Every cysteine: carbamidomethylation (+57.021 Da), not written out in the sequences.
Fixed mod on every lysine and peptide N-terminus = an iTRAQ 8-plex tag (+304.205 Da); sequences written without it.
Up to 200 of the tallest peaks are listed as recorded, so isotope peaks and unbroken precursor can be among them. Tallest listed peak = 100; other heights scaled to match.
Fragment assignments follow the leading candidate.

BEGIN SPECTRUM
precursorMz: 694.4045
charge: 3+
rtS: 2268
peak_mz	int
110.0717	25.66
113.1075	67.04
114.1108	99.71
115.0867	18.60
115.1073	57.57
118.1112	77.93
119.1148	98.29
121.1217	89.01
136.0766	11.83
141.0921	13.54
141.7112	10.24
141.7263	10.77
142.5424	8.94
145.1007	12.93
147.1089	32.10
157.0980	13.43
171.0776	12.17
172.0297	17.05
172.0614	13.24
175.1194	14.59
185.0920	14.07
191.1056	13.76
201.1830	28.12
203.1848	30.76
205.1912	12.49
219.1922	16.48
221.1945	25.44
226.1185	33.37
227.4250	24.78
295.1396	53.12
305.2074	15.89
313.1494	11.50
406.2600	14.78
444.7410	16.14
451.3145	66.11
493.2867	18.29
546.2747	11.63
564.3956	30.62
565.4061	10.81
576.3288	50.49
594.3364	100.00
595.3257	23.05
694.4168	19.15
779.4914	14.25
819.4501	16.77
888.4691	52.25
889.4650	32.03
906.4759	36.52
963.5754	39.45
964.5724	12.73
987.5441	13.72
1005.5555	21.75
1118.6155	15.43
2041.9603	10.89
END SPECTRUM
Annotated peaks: y1 (451.3145); y2 (564.3956); y4 (779.4914); y6 (963.5754); b1 (406.2600); b2 (493.2867); b3 (594.3364); b5 (819.4501); b6 (906.4759); b7 (1005.5555); b8 (1118.6155); b3-H2O (576.3288); b6-H2O (888.4691); b7-H2O (987.5441); int(PS-CO) (157.0980); int(PS) (185.0920); int(PQ) (226.1185); int(PQS-H2O) (295.1396); int(PQS) (313.1494); reporter (113.1075); reporter (114.1108); reporter (115.1073); reporter (118.1112); reporter (119.1148); reporter (121.1217); b6-H2O isotope (889.4650); y6 isotope (964.5724)
Peptide call: TSTPQSVLPSSQLK [near certain]
Precursor mass error: -3.5 ppm
Matched intensity: 71%
Residues whose order the peaks leave open: P4-Q5, P9-S10, S11-Q12

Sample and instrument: Taxonomy: Capra hircus. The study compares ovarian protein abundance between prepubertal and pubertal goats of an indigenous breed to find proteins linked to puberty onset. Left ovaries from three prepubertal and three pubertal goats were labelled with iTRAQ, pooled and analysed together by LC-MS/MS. Experimental condition: strain: Anhui white goat; material: ovary; itraq mix: prepubertal and pubertal ovaries. Digested with trypsin. The instrument in this experiment was Q Exactive HF.